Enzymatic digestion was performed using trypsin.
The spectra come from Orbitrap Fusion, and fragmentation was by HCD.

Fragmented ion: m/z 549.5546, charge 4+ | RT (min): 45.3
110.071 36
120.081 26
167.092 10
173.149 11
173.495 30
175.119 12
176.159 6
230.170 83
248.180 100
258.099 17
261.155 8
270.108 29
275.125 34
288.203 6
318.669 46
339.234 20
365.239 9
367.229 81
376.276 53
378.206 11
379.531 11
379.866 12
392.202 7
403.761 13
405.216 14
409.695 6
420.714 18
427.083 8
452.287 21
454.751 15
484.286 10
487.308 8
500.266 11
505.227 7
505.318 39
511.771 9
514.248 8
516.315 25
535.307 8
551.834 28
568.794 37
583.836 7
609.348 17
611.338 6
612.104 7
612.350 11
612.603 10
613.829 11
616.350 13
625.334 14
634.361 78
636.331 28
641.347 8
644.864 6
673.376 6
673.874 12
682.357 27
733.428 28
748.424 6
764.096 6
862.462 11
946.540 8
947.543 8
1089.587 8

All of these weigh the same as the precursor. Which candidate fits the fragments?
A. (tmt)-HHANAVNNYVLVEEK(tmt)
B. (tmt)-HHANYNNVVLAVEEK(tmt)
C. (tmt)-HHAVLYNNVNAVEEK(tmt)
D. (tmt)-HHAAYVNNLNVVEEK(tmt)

Which one? D, (tmt)-HHAAYVNNLNVVEEK(tmt). Matching b and y ions: 5 for A, 5 for B, 5 for C and 13 for D.

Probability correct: 99%
Identified fragments:
110.071	imm H
230.170	whole tag
339.234	a_1
367.229	b_1
376.276	y_1
379.531	b_8+++
379.866	b_8+++ iso1
405.216	b_5++
454.751	b_6++
487.308	y_2-H2O
505.318	y_2
511.771	b_7++
568.794	b_8++
616.350	y_3-H2O
625.334	b_9++
634.361	y_3
682.357	b_10++
733.428	y_4
946.540	y_6
947.543	y_6 iso1